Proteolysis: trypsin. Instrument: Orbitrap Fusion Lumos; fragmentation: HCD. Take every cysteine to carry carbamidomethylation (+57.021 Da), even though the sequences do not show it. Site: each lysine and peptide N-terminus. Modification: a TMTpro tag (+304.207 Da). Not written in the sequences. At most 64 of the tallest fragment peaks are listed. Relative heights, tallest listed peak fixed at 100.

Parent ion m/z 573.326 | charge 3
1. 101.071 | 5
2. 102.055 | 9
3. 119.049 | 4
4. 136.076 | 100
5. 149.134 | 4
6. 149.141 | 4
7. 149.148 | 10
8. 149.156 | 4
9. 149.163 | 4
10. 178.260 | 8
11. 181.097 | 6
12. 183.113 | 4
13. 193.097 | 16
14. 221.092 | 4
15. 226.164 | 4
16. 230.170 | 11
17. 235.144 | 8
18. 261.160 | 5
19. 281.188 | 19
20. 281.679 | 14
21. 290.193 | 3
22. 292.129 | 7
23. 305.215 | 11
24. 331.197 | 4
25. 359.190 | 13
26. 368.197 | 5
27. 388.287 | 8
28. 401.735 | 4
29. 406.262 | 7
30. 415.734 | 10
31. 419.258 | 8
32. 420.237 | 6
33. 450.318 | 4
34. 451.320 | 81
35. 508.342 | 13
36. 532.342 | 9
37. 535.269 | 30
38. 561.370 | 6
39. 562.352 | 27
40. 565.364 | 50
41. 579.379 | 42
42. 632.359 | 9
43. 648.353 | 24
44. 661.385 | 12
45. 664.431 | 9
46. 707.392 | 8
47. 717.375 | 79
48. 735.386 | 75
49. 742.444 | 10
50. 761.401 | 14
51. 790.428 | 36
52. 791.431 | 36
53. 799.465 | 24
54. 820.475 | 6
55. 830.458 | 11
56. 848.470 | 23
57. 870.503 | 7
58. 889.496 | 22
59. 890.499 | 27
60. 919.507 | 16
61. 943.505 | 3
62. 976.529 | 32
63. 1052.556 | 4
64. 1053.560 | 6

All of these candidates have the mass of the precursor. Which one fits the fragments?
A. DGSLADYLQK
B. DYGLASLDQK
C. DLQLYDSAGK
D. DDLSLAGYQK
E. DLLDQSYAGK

DDLSLAGYQK, listed as D.

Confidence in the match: confident
Ion assignments:
- imm(Y), 136.076
- y1, 451.320
- b4-H2O, 717.375
- b4, 735.386
- y2, 579.379
- b7, 976.529
- b2, 535.269
- y2-NH3, 562.352
- y4, 799.465
- b3, 648.353
- b5, 848.470
- b6, 919.507
- internal GY-CO, 193.097
- y2-NH3^2, 281.679
- tag ion, 305.215
- b5-H2O, 830.458
- y3, 742.444
- a4, 707.392
- internal YQ, 292.129
- y5, 870.503
- a5, 820.475
- y2-H2O, 561.370
- imm(Q), 101.071
- y1^2, 226.164
- internal GY, 221.092
- y2^2, 290.193
Another precursor seems to contribute: NIEEVYVGGK/3 at m/z 572.67, with y2 508.342, b2 532.342, y3 565.364, b3 661.385, y4 664.431, b4 790.428, b5 889.496, b6 1052.556